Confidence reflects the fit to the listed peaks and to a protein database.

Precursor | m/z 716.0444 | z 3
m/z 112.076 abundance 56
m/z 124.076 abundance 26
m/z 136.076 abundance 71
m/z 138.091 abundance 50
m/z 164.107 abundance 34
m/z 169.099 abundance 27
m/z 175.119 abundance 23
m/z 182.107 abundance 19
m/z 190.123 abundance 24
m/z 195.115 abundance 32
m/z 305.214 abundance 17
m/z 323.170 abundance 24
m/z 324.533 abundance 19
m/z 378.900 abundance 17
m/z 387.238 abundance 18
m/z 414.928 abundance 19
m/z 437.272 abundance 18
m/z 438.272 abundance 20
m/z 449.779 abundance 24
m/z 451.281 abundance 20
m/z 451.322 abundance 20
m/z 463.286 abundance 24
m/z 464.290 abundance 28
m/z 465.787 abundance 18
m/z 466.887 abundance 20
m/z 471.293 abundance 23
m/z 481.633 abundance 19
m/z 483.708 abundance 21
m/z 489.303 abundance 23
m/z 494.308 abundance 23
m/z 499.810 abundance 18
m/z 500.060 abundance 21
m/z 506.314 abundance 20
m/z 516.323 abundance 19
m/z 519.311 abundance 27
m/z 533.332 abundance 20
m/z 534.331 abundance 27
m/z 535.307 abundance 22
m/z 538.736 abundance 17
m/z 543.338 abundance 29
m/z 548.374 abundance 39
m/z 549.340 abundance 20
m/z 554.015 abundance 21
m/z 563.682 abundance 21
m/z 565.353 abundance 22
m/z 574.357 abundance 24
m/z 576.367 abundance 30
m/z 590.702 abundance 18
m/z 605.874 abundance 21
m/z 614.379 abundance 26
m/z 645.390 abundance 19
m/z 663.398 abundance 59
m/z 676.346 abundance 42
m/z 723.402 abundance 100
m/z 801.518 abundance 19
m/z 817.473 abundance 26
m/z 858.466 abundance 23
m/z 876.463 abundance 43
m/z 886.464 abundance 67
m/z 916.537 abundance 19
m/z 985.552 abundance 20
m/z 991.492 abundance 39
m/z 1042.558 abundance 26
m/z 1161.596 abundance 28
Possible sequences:
1. (tmtpro)-VDFGYVGIDSILEQMR | firm
Molecular formula: C90[13C]7H153N21[15N]2O29S
Calculated monoisotopic mass: 2145.1101 Da
Share of listed intensity explained: 29%
Bond coverage: 9 of 15
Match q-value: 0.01
Protein: Septin-9 (SEPTIN9, Q9UHD8)
Organism: Homo sapiens
Peak identities: 136.076 = immonium Y, 175.119 = y1, 305.214 = cleaved tag, 519.311 = b2, 676.346 = y5, 723.402 = b4, 858.466 = a5, 876.463 = y7, 886.464 = b5, 991.492 = y8, 1042.558 = b7, 1161.596 = y10

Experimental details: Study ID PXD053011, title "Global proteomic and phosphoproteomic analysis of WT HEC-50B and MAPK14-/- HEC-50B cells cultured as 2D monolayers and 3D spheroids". Sample species: Homo sapiens. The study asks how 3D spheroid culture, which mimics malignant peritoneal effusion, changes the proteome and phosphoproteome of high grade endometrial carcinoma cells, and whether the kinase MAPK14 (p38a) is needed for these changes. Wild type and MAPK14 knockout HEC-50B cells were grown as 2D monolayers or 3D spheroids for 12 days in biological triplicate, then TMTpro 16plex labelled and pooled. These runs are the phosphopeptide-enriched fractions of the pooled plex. Conditions of this sample: strain: HEC-50B; material: cells; time: 12 days culture; extract: phosphopeptides (Fe-NTA enrichment); mixed conditions: wild type and MAPK14 knockout, 2D monolayer and 3D spheroid; fraction: 1. The enzyme used for digestion was trypsin. Instrument and fragmentation method: Orbitrap Exploris 480, HCD.